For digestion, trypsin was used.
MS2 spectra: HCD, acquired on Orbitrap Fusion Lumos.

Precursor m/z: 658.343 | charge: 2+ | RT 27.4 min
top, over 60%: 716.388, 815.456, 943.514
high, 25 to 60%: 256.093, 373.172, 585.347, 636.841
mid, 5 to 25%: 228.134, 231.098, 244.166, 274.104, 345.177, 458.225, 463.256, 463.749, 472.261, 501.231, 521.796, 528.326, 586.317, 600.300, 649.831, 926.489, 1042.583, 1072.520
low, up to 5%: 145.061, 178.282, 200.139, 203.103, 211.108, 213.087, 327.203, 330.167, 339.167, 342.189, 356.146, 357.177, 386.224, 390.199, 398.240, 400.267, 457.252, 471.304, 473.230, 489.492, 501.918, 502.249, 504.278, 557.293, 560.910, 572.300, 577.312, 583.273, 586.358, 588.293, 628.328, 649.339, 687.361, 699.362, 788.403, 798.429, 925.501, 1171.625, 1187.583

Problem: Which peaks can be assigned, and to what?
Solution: 244.166: y2; 400.267: y3; 471.304: y4; 528.326: y5; 585.347: y6; 716.388: y7; 815.456: y8; 943.514: y9; 472.261: y9++; 1042.583: y10; 521.796: y10++; 1171.625: y11; 586.317: y11++; 145.061: b1; 274.104: b2; 373.172: b3; 501.231: b4; 600.300: b5; 1072.520: b10; 699.362: y7-NH3; 798.429: y8-NH3; 926.489: y9-NH3; 463.749: y9-NH3++; 577.312: y11-H2O++; 256.093: b2-H2O; 583.273: b5-NH3; 345.177: a3; 649.339: precursor-H2O++; 649.831: precursor-NH3++; 200.139: internal VQ-CO; 228.134: internal VQ; 327.203: internal VQV; 339.167: internal EVQ-H2O; 342.189: internal GGAR; 357.177: internal EVQ

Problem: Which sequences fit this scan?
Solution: (+43.01)-TEVQVMGGARPK
Confidence: highly likely
Lower-ranked matches: -

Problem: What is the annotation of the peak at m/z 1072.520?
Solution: m/z 1072.520 is labelled b10, which refers to the first 10 residues (TEVQVMGGAR), charge 1+.